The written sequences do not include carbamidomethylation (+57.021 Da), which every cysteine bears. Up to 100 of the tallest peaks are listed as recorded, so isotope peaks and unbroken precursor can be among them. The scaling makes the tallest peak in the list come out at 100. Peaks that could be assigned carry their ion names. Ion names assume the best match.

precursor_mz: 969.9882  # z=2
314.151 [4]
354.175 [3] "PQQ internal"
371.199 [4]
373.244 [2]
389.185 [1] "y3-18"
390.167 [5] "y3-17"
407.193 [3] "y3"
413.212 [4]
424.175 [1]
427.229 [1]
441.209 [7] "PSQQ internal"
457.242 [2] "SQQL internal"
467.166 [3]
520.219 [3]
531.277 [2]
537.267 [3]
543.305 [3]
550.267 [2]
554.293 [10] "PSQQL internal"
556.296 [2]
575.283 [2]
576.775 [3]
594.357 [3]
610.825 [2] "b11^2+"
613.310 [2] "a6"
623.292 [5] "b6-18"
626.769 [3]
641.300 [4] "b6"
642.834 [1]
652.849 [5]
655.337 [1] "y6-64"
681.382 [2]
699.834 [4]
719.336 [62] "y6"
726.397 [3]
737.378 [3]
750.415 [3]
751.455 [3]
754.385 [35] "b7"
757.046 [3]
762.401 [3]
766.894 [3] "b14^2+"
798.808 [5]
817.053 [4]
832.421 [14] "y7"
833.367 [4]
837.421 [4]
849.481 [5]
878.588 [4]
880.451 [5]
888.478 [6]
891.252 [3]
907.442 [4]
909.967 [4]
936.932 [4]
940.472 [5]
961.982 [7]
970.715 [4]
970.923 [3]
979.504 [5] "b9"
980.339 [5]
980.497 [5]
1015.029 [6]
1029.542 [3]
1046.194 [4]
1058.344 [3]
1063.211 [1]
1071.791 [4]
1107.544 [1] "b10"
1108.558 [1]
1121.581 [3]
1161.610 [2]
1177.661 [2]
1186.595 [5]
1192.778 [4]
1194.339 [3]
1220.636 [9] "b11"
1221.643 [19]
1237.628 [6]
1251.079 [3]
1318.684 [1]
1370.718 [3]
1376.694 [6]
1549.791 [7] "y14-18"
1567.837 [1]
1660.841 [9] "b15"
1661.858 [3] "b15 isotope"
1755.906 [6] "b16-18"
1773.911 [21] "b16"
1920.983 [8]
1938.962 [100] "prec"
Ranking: {"FSHPTALPQQLPSQQLM[Oxidation]": 0.99}
PTMs: oxidation on M17 | Molecular formula: C86H135N23O26S | Explained intensity: 57% | Protein match: La-related protein 1 (Larp1, Q6ZQ58) | Protein's organism: Mus musculus | Observed mass: 1937.962 Da | Termini: one end was not made by the enzyme | Order not shown by the fragments: F1-A6, P8-Q9, P12-Q14

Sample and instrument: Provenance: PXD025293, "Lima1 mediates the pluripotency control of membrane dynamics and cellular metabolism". Biological source: Mus musculus. The sample: treatment: proximity-dependent biotinylation of Lima1 interactors; extract: anti-biotin antibody enrichment of biotinylated peptides. The digest was prepared with trypsin. The measurements were made on timsTOF Pro. The peak lists were processed by MaxQuant, which moves fragments of known charge to their 1+ m/z.